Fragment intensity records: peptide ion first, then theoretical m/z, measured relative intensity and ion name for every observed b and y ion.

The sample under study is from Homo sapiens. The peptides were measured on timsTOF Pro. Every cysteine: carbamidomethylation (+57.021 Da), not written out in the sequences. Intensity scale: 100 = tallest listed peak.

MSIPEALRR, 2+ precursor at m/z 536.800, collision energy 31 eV
219.0798	46	b2+
331.2201	31	y2+
332.1638	21	b3+
444.3041	28	y3+
515.3412	21	y4+
629.2963	21	b6+
644.3839	16	y5+
741.4366	100	y6+
898.4815	25	b8+
941.5527	23	y8+

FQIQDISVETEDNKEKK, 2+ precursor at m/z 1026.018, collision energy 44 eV
276.1343	100	b2+
389.2183	40	b3+
517.2769	30	b4+
632.3038	54	b5+
646.3882	56	y5+
745.3879	31	b6+
890.4578	51	y7+
1120.5481	14	y9+

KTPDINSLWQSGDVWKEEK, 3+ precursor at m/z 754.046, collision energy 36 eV
230.1499	68	b2+
409.7240	53	y6++
528.2797	56	b9++
533.2930	49	y4+
539.2642	67	y9++
603.2935	67	y10++
719.3723	47	y5+
756.3887	48	b7+
771.3834	47	b14++
853.4127	95	y14++
869.4727	68	b8+
909.9547	14	y15++
990.4891	32	y8+
1015.9945	100	y17++
1066.5184	56	y18++
1077.5211	14	y9+
1183.6106	14	b10+
1205.5797	28	y10+

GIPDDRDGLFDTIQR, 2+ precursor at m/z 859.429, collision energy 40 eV
268.1656	100	b3+
416.2616	84	y3+
498.2195	65	b5+
517.3093	13	y4+
632.3362	58	y5+
654.3206	13	b6+
769.3475	13	b7+
779.4046	90	y6+
892.4887	60	y7+
949.5101	52	y8+
1064.5371	17	y9+
1201.5483	34	b11+

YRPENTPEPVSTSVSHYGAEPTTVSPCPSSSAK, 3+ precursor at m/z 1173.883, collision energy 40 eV
546.2671	15	b4+
576.2988	100	y6+
833.3822	19	y8+
972.9579	67	b17++
1001.4687	40	b18++
1019.4826	15	y10+
1074.9969	70	y21++
1200.5587	19	b22++
1300.6168	36	b24++
1318.6307	15	y13+
1344.1328	76	b25++
1458.6859	51	b13+

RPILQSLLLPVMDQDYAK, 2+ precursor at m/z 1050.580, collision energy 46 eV
218.1499	18	y2+
367.2452	66	b3+
381.2133	57	y3+
496.2402	74	y4+
608.3879	54	b5+
624.2988	48	y5+
695.4199	72	b6+
739.3257	54	y6+
808.5040	100	b7+
870.3662	43	y7+
921.5880	16	b8+
969.4346	33	y8+
1034.6721	69	b9+
1066.4874	48	y9+
1230.7932	84	b11+

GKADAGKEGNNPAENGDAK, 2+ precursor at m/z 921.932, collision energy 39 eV
218.1499	90	y2+
372.1878	85	b4+
390.1983	67	y4+
443.2249	59	b5+
504.2412	65	y5+
628.3413	100	b7+
633.2839	49	y6+
704.3210	27	y7+
757.3839	13	b8+
801.3737	79	y8+
915.4166	29	y9+
928.4483	33	b10+
1042.4912	44	b11+
1215.5237	61	y12+
1339.6237	15	b14+
1400.6400	15	y14+

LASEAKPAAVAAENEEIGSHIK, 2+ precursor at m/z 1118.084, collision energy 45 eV
401.2031	95	b4+
472.2402	42	b5+
541.3093	98	y5+
600.3351	85	b6+
768.4250	42	b8+
839.4622	100	b9+
1026.5215	39	y9+
1452.7329	16	b15+
1467.7438	34	y14+
1635.8336	18	y16+

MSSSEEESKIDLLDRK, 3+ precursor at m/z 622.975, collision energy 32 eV
303.2139	14	y2+
306.1118	11	b3+
393.1439	18	b4+
418.2408	23	y3+
500.8111	27	y8++
522.1865	5	b5+
531.3250	17	y4+
544.3271	17	y9++
608.8484	18	y10++
612.2584	16	b11++
644.4090	44	y5+
673.3698	19	y11++
737.8910	11	y12++
759.4359	38	y6+
781.4070	25	y13++
824.9230	71	y14++
868.4391	100	y15++
872.5200	21	y7+
1000.6149	25	y8+
1087.6470	5	y9+

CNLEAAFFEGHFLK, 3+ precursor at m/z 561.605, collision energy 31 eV
260.1969	28	y2+
275.0808	63	b2+
388.1649	84	b3+
407.2653	38	y3+
439.2320	57	y7++
517.2075	58	b4+
544.3242	80	y4+
583.8033	31	y10++
588.2446	35	b5+
601.3456	100	y5+
638.7744	21	b11++
648.3246	30	y11++
659.2817	71	b6+
730.3882	76	y6+
806.3502	57	b7+
877.4567	59	y7+
953.4186	24	b8+
1024.5250	45	y8+
1095.5621	28	y9+
1166.5994	25	y10+

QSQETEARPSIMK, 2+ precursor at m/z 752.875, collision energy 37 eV
278.1533	82	y2+
344.1565	66	b3+
574.2467	46	b5+
575.3221	18	y5+
703.2893	72	b6+
731.4233	100	y6+
774.3264	37	b7+
802.4604	63	y7+
930.4276	38	b8+
931.5030	19	y8+
1032.5507	35	y9+
1114.5123	71	b10+
1161.5933	16	y10+
1227.5964	74	b11+
1289.6519	15	y11+

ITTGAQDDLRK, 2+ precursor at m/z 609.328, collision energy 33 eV
416.2980	33	y3+
531.3250	71	y4+
646.3519	75	y5+
774.4105	84	y6+
845.4476	54	y7+
902.4690	33	y8+
1003.5167	100	y9+
1104.5643	30	y10+

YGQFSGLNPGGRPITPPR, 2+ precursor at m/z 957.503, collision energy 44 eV
369.2245	56	y3+
470.2722	44	y4+
640.2726	100	b6+
680.4090	80	y6+
753.3566	67	b7+
867.3995	48	b8+
1234.5963	61	b12+

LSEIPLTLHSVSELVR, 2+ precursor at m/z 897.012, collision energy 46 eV
201.1234	8	b2+
330.1660	100	b3+
387.2714	44	y3+
443.2500	57	b4+
516.3140	26	y4+
540.3028	47	b5+
603.3461	36	y5+
653.3868	25	b6+
702.4145	29	y6+
754.4345	9	b7+
789.4465	34	y7+
867.5186	18	b8+
926.5054	84	y8+
1004.5775	43	b9+
1039.5895	32	y9+
1091.6095	24	b10+
1140.6372	22	y10+
1350.7739	55	y12+